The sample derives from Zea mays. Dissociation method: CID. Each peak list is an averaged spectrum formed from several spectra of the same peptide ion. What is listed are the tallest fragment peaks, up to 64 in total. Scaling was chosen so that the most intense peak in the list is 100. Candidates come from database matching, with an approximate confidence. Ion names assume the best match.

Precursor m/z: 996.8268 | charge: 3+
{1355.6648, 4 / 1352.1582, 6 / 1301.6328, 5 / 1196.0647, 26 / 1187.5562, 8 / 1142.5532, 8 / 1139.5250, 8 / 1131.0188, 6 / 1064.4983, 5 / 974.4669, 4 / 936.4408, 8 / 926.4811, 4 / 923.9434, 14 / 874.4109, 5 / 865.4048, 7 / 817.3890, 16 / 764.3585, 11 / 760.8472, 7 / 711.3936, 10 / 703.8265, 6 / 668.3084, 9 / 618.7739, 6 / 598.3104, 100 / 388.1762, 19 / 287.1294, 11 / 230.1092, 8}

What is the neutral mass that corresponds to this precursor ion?
2987.459 Da, where the mass equals 3 times (m/z − 1.00728).

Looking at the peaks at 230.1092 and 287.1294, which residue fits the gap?
The observed gap, 57.0202, agrees with the residue mass of glycine (G), 57.0215.

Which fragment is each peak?
230.11 (y(2)), 287.13 (y(3)), 388.18 (y(4)), 598.31 (y(6)), 711.39 (y(7)), 926.48 (y(9)), 1142.55 (y(11)), 1355.66 (y(13)), 764.36 (b(8)), 865.40 (b(9)), 936.44 (b(10)), 1064.50 (b(12)), 618.77 (b(14)^2), 668.31 (b(15)^2), 703.83 (b(16)^2), 760.85 (b(17)^2), 817.39 (b(18)^2), 874.41 (b(19)^2), 923.94 (b(20)^2), 974.47 (b(21)^2), 1139.53 (b(24)^2), 1196.06 (b(25)^2), 1131.02 (b(24)-NH3^2), 1187.56 (b(25)-NH3^2)

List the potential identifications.
HAGDLGNVTAGADGVANINVTDSQIPLTGPN (prob. 0.99)

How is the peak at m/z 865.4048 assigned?
The ion b(9) gives the peak at m/z 865.4048; it corresponds to the first 9 residues (HAGDLGNVT), charge 1+.

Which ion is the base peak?
mz=598.3104; ion=y(6); description=the last 6 residues (PLTGPN), charge 1+

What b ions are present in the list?
b8, b9, b10, b12, b14, b15, b16, b17, b18, b19, b20, b21, b24 and b25.

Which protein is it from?
Superoxide dismutase [Cu-Zn] 4A (SODCC.3, P23345), residues 79 to 109; the same sequence is also encoded elsewhere (other genes: 1).